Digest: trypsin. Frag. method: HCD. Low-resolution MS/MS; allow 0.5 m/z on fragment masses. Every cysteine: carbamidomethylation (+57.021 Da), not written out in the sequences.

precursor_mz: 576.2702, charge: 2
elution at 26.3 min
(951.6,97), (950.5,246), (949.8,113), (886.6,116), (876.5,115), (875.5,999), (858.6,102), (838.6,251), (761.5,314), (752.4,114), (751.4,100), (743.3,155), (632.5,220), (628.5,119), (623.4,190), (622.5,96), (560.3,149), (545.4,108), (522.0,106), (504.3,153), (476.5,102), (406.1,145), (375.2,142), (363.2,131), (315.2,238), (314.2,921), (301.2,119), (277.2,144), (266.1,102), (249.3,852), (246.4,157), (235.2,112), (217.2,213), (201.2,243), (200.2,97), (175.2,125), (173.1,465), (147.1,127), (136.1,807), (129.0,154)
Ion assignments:
- y1, 175.2
- y2, 246.4
- y3, 375.2
- y4, 504.3
- y5, 632.5
- y6, 761.5
- y7, 875.5
- b2, 277.2
- a2, 249.3
- a3, 363.2
- y7 M+1, 876.5
Interpretation: YLNEQEEAR
Posterior probability: 99%
Modifications: none
Elemental formula: C48H74N14O19
Monoisotopic mass: 1150.5255 Da
Bond coverage: 7 of 8
Source protein: Uncharacterized protein (DR_0864, Q9RW05)
Protein positions: 69-77
Measured neutral mass: 1150.526 Da